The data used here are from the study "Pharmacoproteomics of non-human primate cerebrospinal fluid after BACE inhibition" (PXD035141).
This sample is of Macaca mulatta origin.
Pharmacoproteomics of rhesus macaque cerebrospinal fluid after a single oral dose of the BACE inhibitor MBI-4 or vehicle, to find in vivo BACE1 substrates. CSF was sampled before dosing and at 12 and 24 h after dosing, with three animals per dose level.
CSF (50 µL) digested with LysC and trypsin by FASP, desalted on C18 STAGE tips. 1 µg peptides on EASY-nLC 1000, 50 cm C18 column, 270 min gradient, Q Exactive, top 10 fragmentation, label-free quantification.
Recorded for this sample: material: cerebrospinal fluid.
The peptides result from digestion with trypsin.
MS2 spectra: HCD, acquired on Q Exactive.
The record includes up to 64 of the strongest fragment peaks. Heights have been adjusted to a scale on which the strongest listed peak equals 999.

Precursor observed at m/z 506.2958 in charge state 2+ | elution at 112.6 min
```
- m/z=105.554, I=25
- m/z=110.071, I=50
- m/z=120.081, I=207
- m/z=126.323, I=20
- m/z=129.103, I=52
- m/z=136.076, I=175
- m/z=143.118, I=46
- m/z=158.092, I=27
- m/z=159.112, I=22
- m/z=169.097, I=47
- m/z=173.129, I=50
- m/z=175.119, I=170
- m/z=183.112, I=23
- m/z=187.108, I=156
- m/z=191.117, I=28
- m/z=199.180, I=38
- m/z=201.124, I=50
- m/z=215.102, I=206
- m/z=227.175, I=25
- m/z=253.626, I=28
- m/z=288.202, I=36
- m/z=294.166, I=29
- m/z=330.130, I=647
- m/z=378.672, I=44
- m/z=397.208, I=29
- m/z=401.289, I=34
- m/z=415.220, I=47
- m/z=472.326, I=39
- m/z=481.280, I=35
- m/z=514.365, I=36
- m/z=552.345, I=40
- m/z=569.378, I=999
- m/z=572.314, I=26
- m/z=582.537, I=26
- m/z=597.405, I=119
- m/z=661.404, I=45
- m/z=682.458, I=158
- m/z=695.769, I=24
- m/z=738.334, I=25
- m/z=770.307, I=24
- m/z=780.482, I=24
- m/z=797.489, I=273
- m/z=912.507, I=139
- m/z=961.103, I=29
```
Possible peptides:
  VDDLPLALR - 0.99
Elemental formula: C45H78N12O14
Theoretical neutral mass: 1010.5760 Da
Backbone bonds with an ion: 7 of 8
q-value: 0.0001
Precursor neutral mass: 1010.577 Da
Order not fixed by the main ion series: L6-A7
Labelled peaks: 158.092 (y1-NH3), 175.119 (y1), 187.108 (a2), 215.102 (b2), 288.202 (y2), 330.130 (b3), 472.326 (y4), 552.345 (y5-NH3), 569.378 (y5), 682.458 (y6), 797.489 (y7), 912.507 (y8)